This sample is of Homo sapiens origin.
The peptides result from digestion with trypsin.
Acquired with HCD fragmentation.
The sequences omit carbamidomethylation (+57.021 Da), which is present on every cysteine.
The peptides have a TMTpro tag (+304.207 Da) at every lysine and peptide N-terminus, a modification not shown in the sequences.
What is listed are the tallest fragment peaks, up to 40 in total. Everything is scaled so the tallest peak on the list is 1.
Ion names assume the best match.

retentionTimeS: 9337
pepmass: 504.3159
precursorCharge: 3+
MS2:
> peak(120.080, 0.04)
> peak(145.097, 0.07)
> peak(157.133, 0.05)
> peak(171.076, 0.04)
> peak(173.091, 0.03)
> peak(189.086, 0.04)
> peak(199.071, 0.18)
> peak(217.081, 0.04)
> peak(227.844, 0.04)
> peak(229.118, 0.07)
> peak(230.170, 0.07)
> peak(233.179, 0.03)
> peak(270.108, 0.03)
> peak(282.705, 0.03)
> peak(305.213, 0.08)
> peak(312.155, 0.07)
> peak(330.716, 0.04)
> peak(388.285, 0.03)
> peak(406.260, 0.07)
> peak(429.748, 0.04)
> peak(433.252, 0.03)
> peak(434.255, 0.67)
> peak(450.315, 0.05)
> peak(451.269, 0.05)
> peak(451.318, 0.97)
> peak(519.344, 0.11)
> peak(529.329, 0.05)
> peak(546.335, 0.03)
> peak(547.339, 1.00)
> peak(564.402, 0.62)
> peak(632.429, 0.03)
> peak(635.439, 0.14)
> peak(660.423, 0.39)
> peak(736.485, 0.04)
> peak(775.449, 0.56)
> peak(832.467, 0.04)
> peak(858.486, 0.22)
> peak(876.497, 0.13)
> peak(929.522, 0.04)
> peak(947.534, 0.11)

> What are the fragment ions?
y1+ +K at 451.318, y2+ +L at 564.402, y2++ at 282.705, y3+ +A at 635.439, y4+ +T at 736.485, b1+ +E at 434.255, b2+ +I at 547.339, b3+ +L at 660.423, b4+ +D at 775.449, b5+ +T at 876.497, b6+ +A at 947.534, b2-H2O+ at 529.329, b5-H2O+ at 858.486, b6-H2O+ at 929.522, a1+ at 406.260, a2+ at 519.344, a3+ at 632.429, int TA-CO at 145.097, int TA at 173.091, int DT-CO at 189.086, int DT-H2O at 199.071, int DT at 217.081, int LD at 229.118, intact tag at 305.213

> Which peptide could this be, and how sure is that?
EILDTALK
Confidence in the match: 99%